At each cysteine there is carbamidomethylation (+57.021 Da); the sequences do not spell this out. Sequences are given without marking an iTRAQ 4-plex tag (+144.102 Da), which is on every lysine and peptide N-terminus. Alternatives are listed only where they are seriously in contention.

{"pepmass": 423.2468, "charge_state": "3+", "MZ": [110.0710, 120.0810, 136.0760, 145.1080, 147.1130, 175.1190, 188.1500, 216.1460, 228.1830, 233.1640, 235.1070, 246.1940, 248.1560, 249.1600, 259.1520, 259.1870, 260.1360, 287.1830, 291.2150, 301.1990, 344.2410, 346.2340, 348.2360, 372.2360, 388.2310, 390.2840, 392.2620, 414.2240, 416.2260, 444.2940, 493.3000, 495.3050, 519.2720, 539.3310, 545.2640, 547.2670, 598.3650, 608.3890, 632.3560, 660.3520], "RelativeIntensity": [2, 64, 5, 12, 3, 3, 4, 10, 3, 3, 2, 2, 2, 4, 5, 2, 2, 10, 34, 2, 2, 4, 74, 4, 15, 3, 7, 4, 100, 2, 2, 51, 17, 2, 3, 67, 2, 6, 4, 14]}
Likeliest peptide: AAEMLLFGK, probability 99%
Molecular formula: C53[13C]6H98N12[15N]2O14S; Theoretical neutral mass: 1266.7250 Da; Precursor error: -5.0 ppm; Explained intensity: 88%; Bonds covered: 8 of 8; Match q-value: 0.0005
Marked peaks:
ion	m/z
y1+	291.2150
y2+	348.2360
y3+	495.3050
y3++	248.1560
y4+	608.3890
b1+	216.1460
b2+	287.1830
b3+	416.2260
b4+	547.2670
b5+	660.3520
a1+	188.1500
a2+	259.1870
a3+	388.2310
a4+	519.2720
a5+	632.3560
imm(F)	120.0810
cleaved tag	145.1080

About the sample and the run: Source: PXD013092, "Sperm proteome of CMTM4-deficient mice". Species: Mus musculus. Sample conditions: material: sperm; itraq mix: Cmtm4 knockout and wild type. The digestion used trypsin. Analysis was carried out on Q Exactive.